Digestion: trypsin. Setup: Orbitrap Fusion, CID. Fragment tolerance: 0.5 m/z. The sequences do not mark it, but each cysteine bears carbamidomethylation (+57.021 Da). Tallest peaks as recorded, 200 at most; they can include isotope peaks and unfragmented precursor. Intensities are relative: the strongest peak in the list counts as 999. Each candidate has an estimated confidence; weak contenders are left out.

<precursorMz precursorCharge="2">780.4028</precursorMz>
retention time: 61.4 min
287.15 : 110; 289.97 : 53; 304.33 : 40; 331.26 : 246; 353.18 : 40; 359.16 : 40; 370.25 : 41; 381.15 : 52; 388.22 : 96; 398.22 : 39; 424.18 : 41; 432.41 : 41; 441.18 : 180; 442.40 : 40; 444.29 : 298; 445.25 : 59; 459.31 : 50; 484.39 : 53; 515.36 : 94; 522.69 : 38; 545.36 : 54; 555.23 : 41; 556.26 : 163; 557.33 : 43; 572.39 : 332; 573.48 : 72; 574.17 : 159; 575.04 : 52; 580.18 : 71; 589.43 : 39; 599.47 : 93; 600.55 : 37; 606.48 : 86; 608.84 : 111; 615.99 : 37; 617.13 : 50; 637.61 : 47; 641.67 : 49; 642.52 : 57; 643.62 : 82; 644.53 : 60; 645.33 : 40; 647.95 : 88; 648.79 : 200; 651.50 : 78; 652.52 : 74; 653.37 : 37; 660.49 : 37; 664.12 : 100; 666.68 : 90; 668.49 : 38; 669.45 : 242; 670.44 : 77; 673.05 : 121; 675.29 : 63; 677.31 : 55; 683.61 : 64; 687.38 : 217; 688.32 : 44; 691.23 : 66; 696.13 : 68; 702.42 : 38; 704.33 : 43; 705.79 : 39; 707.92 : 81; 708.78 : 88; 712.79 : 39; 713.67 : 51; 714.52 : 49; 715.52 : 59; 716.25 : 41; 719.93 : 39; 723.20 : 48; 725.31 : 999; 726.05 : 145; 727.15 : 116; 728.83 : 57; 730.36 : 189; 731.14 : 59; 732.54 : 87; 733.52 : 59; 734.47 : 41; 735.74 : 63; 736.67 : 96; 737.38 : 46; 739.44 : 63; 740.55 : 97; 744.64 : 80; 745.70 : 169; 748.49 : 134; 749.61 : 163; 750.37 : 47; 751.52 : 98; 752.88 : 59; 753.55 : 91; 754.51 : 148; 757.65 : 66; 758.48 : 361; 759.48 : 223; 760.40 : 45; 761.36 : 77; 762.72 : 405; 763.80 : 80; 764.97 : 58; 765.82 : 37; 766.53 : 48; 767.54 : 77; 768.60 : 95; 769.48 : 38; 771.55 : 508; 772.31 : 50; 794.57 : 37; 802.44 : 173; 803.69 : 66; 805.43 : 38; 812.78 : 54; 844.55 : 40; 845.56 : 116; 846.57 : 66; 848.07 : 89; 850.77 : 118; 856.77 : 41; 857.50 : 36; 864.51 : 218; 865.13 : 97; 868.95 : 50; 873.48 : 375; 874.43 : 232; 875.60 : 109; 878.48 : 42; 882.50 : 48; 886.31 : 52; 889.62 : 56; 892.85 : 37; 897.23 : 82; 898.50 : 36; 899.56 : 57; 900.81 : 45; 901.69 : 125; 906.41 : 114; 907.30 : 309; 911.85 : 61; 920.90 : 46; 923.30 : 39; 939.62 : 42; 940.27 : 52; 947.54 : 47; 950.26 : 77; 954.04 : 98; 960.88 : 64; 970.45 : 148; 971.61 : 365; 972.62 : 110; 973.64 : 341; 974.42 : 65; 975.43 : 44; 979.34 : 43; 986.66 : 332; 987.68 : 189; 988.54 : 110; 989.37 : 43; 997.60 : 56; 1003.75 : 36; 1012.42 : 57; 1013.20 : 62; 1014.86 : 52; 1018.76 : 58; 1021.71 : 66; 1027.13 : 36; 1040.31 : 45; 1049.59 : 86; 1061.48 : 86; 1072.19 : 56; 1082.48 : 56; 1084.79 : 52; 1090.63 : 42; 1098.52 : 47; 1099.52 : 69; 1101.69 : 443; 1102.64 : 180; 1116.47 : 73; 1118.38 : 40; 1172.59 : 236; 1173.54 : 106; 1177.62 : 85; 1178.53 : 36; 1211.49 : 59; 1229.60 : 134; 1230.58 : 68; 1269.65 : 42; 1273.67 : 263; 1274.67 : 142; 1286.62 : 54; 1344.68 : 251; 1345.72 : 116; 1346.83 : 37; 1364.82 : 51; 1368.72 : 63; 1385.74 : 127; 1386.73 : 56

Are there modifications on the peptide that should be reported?
No, none to report.

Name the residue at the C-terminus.
Arginine (R).

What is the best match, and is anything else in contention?
SQATADLDWQLGVR, probability 0.99

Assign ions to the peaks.
b3 at 287.15, y3 at 331.26, b4-18 at 370.25, b4 at 388.22, b5-18 at 441.18, y4 at 444.29, y4 M+1 at 445.25, b5 at 459.31, b6-18 at 556.26, y5 at 572.39, y5 M+1 at 573.48, b6 at 574.17, b6 M+1 at 575.04, b7-18 at 669.45, y12(2+) at 673.05, b7 at 687.38, b7 M+1 at 688.32, y6-18 at 740.55, y6 at 758.48, y6 M+1 at 759.48, p-18(2+) at 771.55, b8 at 802.44, y7 at 873.48, y7 M+1 at 874.43, b9-18 at 970.45, y8 at 986.66, y8 M+1 at 987.68, b10-18 at 1098.52, b10-17 at 1099.52, y9 at 1101.69, y9 M+1 at 1102.64, b10 at 1116.47, y10 at 1172.59, y10 M+1 at 1173.54, b11 at 1229.60, b11 M+1 at 1230.58, b12-17 at 1269.65, y11 at 1273.67, y11 M+1 at 1274.67, b12 at 1286.62, y12 at 1344.68, y12 M+1 at 1345.72, b13-17 at 1368.72, b13 at 1385.74, b13 M+1 at 1386.73

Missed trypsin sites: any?
Count: 0.